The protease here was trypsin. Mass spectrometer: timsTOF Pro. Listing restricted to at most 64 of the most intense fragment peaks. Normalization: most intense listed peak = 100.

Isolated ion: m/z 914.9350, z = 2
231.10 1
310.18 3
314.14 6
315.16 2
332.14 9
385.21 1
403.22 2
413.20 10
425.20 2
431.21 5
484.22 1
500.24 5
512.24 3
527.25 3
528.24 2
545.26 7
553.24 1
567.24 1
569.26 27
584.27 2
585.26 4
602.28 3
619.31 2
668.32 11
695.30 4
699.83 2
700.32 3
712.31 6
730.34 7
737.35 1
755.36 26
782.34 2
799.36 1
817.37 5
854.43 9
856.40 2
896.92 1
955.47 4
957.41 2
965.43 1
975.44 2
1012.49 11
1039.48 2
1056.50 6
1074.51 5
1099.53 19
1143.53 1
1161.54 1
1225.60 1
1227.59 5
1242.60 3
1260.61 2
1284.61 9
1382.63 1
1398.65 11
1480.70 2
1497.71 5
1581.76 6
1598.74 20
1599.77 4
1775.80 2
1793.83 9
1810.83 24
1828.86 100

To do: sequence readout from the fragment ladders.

Precursor: m/z 914.9350; charge: 2+; neutral mass: 1827.855 Da.

Stepping through the y ions from the C-terminus, beginning from water plus a proton (19.018):
y2 310.18: +291.16 = a gap consistent with K + Y
y3 425.20: +115.02 = D
y4 512.24: +87.04 = S
y5 569.26: +57.02 = G
y6 668.32: +99.06 = V
y7 755.36: +87.04 = S
y8 854.43: +99.07 = V
y9 955.47: +101.04 = T
y10 1012.49: +57.02 = G
y11 1099.53: +87.04 = S
y12 1227.59: +128.06 = Q
y13 1284.61: +57.02 = G
y14 1398.65: +114.04 = N
y15 1497.71: +99.06 = V
Subtract the last y ion from the whole peptide (MH+): 331.15 = a gap, left open

Reading from the N-terminal end, the b series starts at a proton (1.007):
b2 231.10: +230.09 = a gap consistent with E + T, or M + V
b3 332.14: +101.04 = T
b4 431.21: +99.07 = V
b5 545.26: +114.05 = N
b6 602.28: +57.02 = G
b7 730.34: +128.06 = Q
b8 817.37: +87.03 = S
b10 975.44: +158.07 = a gap consistent with A + S, or G + T
b11 1074.51: +99.07 = V
b12 1161.54: +87.03 = S
b13 1260.61: +99.07 = V

Putting the steps together: (230.09 Da)TVNGQSGTVSVGSD(291.16 Da). This is not a full sequence.

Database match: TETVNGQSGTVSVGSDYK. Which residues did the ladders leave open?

- TE: calculated 230.090, observed 230.09
- YK: calculated 291.158, observed 291.16
Total: 1827.849 Da calculated, 1827.855 Da from the precursor.

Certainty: 0.99
Peaks accounted for: 231.10 is b2, 310.18 is y2, 314.14 is b3-H2O, 332.14 is b3, 403.22 is a4, 413.20 is b4-H2O, 425.20 is y3, 431.21 is b4, 512.24 is y4, 527.25 is b5-H2O, 545.26 is b5, 569.26 is y5, 584.27 is b6-H2O, 602.28 is b6, 668.32 is y6, 699.83 is y14^2, 730.34 is b7, 737.35 is y7-H2O, 755.36 is y7, 799.36 is b8-H2O, 817.37 is b8, 854.43 is y8, 955.47 is y9, 975.44 is b10, 1012.49 is y10, 1056.50 is b11-H2O, 1074.51 is b11, 1099.53 is y11, 1143.53 is b12-H2O, 1161.54 is b12, 1227.59 is y12, 1242.60 is b13-H2O, 1260.61 is b13, 1284.61 is y13, 1398.65 is y14, 1480.70 is y15-NH3, 1497.71 is y15, 1581.76 is y16-NH3, 1828.86 is parent